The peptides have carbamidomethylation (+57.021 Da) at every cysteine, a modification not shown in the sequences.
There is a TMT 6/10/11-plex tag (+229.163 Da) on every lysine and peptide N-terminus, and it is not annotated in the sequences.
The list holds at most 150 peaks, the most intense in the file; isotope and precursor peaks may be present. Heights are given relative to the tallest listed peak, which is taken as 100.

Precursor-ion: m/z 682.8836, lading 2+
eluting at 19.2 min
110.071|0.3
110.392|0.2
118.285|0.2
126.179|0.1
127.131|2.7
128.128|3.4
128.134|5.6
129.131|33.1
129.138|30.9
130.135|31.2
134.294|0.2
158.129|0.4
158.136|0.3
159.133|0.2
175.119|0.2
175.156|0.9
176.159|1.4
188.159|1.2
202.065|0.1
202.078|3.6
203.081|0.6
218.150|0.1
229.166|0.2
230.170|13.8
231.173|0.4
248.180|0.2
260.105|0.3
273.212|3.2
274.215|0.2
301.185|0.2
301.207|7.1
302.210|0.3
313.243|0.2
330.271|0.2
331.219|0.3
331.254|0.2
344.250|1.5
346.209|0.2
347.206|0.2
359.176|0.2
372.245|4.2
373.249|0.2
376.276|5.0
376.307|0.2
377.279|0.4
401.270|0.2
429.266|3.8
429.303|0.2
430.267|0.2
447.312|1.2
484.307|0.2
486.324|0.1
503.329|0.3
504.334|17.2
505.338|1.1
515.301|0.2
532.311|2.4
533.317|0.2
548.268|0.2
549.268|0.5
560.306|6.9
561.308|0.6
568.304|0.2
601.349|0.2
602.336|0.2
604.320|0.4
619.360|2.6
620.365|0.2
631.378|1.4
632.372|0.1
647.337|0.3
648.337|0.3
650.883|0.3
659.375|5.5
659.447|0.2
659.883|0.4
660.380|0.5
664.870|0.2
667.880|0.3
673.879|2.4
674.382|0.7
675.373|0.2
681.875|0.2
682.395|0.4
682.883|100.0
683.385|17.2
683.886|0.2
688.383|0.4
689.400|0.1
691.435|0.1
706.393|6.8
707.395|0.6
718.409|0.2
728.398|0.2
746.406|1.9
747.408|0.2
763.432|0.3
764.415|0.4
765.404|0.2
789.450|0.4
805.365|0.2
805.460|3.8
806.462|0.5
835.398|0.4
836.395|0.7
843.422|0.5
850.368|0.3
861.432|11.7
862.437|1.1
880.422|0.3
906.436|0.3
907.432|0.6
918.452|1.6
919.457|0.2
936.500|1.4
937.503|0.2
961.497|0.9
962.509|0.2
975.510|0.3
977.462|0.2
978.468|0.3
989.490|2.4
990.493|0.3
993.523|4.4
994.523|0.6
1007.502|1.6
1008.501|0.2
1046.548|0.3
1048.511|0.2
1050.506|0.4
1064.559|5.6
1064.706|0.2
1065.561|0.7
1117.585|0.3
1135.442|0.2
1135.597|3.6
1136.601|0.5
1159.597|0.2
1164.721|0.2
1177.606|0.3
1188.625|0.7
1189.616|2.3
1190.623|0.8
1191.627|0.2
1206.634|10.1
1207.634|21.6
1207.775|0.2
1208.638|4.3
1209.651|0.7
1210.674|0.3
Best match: AAGMVSN(deam)GAK (0.99)
Modifications: deamidation on N7 | Formula: C52[13C]8H103N13[15N]2O18S | Theoretical neutral mass: 1363.7535 Da | Share of listed intensity explained: 83% | Bonds covered: 9 of 9 | Protein match: Peptidase (EU348_12010, A0A411DNG6) | Precursor neutral mass: 1363.753 Da | Order taken from the database: none
Peak identities: 127.131 reporter, 128.128 reporter, 128.134 reporter, 129.131 reporter, 129.138 reporter, 130.135 reporter, 230.170 cleaved tag, 231.173 cleaved tag isotope, 260.105 internal AGM, 273.212 a1, 274.215 a1 isotope, 301.207 b1, 302.210 b1 isotope, 344.250 a2, 359.176 internal AGMV, 372.245 b2, 373.249 b2 isotope, 376.276 y1, 377.279 y1 isotope, 401.270 a3, 429.266 b3, 429.303 y2-H2O, 430.267 b3 isotope, 447.312 y2, 486.324 y3-H2O, 504.334 y3, 505.338 y3 isotope, 532.311 a4, 533.317 a4 isotope, 560.306 b4, 561.308 b4 isotope, 601.349 y4-H2O, 602.336 y4-NH3, 619.360 y4, 620.365 y4 isotope, 631.378 a5, 659.375 b5, 660.380 b5 isotope, 673.879 precursor-H2O^2+, 674.382 precursor-H2O^2+ isotope, 682.883 precursor^2+, 683.385 precursor^2+ isotope, 683.886 precursor^2+ 2nd isotope, 688.383 y5-H2O, 706.393 y5, 707.395 y5 isotope, 718.409 a6, 728.398 b6-H2O, 746.406 b6, 747.408 b6 isotope, 805.460 y6, 806.462 y6 isotope, 843.422 b7-H2O, 861.432 b7, 862.437 b7 isotope, 918.452 b8, 919.457 b8 isotope, 936.500 y7, 937.503 y7 isotope, 961.497 a9, 962.509 a9 isotope, 975.510 y8-H2O, 989.490 b9, 990.493 b9 isotope, 993.523 y8, 994.523 y8 isotope, 1046.548 y9-H2O, 1064.559 y9, 1065.561 y9 isotope

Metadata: Sample: Chryseobacterium sp. P567. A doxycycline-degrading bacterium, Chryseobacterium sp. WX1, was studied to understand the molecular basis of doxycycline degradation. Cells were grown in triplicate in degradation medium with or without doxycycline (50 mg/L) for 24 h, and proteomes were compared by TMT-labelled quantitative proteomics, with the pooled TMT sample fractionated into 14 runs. Sample conditions: strain: WX1; material: cells; time: 24 h; medium: doxycycline degradation medium. Peptides were produced with trypsin as the protease. Instrument used: Orbitrap Exploris 480. Fragmentation used: HCD.